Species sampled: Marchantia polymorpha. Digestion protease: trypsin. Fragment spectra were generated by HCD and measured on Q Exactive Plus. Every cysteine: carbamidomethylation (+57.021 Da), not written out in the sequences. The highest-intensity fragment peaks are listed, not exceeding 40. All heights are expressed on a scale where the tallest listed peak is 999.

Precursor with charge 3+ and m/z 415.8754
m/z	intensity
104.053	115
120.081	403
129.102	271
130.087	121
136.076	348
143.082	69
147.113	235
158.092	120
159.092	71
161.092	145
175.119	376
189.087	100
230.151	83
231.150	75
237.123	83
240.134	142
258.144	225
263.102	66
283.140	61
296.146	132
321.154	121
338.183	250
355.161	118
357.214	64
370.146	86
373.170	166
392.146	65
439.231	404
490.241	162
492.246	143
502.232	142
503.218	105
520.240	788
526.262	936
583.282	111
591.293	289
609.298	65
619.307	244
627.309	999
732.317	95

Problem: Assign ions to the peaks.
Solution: 175.119 = y1 +R | 338.183 = y2 +Y | 439.231 = y3 +T | 526.262 = y4 +S | 627.309 = y5 +T | 258.144 = b2 +KE | 373.170 = b3 +D | 520.240 = b4 +F | 619.307 = b5 +V | 158.092 = y1-NH3 | 321.154 = y2-NH3 | 609.298 = y5-H2O | 240.134 = b2-H2O | 355.161 = b3-H2O | 502.232 = b4-H2O | 503.218 = b4-NH3 | 230.151 = a2 | 492.246 = a4 | 161.092 = int(TS-CO) | 189.087 = int(TS) | 263.102 = int(DF) | 392.146 = int(EDF) | 120.081 = imm. F | 136.076 = imm. Y

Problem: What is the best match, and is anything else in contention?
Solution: {"KEDFVTSTYR": "99%"}

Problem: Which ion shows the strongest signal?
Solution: Peak at m/z 627.309, assigned y5: the last 5 residues (TSTYR), charge 1+.